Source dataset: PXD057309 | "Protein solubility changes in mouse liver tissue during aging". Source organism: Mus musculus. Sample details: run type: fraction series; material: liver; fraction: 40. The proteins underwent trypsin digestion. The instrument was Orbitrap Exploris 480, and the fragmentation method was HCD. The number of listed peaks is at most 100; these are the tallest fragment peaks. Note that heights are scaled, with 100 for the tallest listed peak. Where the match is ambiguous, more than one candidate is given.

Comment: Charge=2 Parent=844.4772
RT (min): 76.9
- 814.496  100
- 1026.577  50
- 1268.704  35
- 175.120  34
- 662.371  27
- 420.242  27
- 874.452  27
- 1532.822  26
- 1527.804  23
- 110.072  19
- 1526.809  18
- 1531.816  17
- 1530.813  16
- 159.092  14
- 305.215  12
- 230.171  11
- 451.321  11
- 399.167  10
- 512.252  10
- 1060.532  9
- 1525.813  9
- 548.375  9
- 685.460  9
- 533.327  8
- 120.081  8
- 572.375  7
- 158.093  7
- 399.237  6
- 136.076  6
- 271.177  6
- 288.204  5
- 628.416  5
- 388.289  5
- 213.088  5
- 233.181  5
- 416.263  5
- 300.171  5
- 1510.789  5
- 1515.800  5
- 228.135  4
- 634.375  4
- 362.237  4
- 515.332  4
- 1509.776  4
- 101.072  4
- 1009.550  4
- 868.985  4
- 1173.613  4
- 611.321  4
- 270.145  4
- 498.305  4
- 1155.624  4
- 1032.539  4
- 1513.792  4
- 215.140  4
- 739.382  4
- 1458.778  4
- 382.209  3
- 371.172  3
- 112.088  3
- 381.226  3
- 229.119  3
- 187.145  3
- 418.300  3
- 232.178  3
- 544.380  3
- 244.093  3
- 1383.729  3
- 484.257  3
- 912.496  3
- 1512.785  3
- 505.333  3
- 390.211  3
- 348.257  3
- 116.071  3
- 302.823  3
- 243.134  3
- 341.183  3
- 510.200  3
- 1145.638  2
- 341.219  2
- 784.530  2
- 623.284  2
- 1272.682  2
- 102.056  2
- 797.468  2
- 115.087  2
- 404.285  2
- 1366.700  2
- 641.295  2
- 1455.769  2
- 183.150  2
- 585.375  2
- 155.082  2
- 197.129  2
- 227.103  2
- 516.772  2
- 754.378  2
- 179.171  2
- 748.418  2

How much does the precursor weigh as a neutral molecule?
Evaluating 2 × (m/z − 1.00728) gives 1686.940 Da.

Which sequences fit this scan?
(+304.21)-DLEPDWLVQLR, 99%

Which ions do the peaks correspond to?
imm Q 101.072; imm E 102.056; imm R-NH3 112.088; y(1)-NH3+ 158.093; imm W 159.092; y(1)+ 175.120; int PD 213.088; int LE-CO 215.140; int EP 227.103; int VQ 228.135; int LE 243.134; y(2)-NH3+ 271.177; y(2)+ 288.204; int WL 300.171; tag ion 305.215; int LVQ 341.219; int PDW 399.167; y(3)-NH3+ 399.237; y(3)+ 416.263; b(1)+ 420.242; y(4)-NH3+ 498.305; a(2)+ 505.333; int PDWL 512.252; y(4)+ 515.332; b(2)+ 533.327; int PDWLV 611.321; y(5)+ 628.416; a(3)+ 634.375; b(3)+ 662.371; int PDWLVQ 739.382; y(6)-NH3+ 797.468; y(6)+ 814.496; b(5)+ 874.452; y(7)-NH3+ 912.496; y(8)-NH3+ 1009.550; y(8)+ 1026.577; a(6)+ 1032.539; b(6)+ 1060.532; y(9)+ 1155.624; b(7)+ 1173.613; y(10)+ 1268.704; b(8)+ 1272.682; b(9)-NH3+ 1383.729

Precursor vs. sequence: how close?
Since the calculated m/z is 844.4706, the error works out to +7.9 ppm.

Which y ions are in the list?
y1, y2, y3, y4, y5, y6, y8, y9 and y10.